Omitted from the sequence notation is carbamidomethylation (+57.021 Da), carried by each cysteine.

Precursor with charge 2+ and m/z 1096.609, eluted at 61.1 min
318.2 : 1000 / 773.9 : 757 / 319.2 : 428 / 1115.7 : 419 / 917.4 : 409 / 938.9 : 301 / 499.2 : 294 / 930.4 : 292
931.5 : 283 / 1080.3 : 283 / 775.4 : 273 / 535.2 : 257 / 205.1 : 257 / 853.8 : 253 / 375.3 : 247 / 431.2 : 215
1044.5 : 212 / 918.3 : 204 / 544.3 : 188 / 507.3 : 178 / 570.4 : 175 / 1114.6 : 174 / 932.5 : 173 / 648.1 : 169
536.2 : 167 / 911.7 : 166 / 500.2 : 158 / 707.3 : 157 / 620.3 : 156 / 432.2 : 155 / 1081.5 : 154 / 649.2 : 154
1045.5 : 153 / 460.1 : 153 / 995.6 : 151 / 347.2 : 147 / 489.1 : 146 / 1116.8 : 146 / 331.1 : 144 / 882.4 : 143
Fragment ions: 205.1 (b2), 318.2 (b3), 431.2 (b4), 460.1 (a5), 499.2 (y4), 570.4 (y5), 620.3 (a6), 648.1 (b6), 930.4 (y9), 1114.6 (y11)
Best match: GFIIGCPVAYALGVGFAPVRK, probable, 90%
Molecular formula: C104H162N26O24S
Calculated monoisotopic mass: 2191.1976 Da
Share of listed intensity explained: 29%
Cleavages seen: 8 of 20
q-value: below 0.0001
Source protein: Adenine phosphoribosyltransferase (apt, O34443)
Position in protein: 59-79
Residues whose order the peaks leave open: G1-F2, G5-C6, P7-Y10, A11-L12, G13-F16, P18-K21

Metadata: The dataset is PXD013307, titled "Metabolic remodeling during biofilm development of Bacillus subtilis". Sample species: Bacillus subtilis subsp. subtilis NCIB 3610 = ATCC 6051 = DSM 10. Recorded for this sample: strain: NCIB 3610; material: pellicle biofilm cells; time: 28 h. Protease for the digest: trypsin. The fragmentation method was HCD. Fragment tolerance: 0.5 m/z.